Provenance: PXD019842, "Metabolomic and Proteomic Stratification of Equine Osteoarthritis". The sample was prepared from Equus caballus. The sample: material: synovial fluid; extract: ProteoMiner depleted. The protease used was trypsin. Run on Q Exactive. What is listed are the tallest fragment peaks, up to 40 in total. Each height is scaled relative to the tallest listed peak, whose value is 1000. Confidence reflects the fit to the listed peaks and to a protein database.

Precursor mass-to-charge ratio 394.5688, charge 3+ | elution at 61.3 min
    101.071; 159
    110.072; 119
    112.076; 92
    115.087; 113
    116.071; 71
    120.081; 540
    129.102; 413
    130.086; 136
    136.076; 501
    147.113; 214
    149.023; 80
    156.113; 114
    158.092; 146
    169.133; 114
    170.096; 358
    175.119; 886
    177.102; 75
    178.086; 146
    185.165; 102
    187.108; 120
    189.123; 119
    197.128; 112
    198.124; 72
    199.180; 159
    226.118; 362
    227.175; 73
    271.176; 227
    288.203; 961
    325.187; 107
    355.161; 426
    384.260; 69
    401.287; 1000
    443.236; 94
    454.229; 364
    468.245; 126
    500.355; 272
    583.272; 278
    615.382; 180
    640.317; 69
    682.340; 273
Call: VPQELDVLLR [99%]
Formula: C53H92N14O16 | Theoretical neutral mass: 1180.6816 Da | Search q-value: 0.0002 | Source protein: Phospholipid transfer protein (PLTP, F7CR03) | Taxon: Equus caballus | Residues the ladder does not order: V1-P2
Assigned peaks:
    101.071; 159 immonium Q
    110.072; 119 none
    112.076; 92 none
    115.087; 113 none
    116.071; 71 none
    120.081; 540 none
    129.102; 413 none
    130.086; 136 none
    136.076; 501 none
    147.113; 214 none
    149.023; 80 none
    156.113; 114 none
    158.092; 146 y1-17
    169.133; 114 a2
    170.096; 358 none
    175.119; 886 y1
    177.102; 75 none
    178.086; 146 none
    185.165; 102 none
    187.108; 120 none
    189.123; 119 none
    197.128; 112 b2
    198.124; 72 int. PQ-28
    199.180; 159 int. LL-28
    226.118; 362 int. PQ
    227.175; 73 int. LL
    271.176; 227 y2-17
    288.203; 961 y2
    325.187; 107 b3
    355.161; 426 int. PQE
    384.260; 69 y3-17
    401.287; 1000 y3
    443.236; 94 none
    454.229; 364 b4
    468.245; 126 int. PQEL
    500.355; 272 y4
    583.272; 278 int. PQELD
    615.382; 180 y5
    640.317; 69 none
    682.340; 273 b6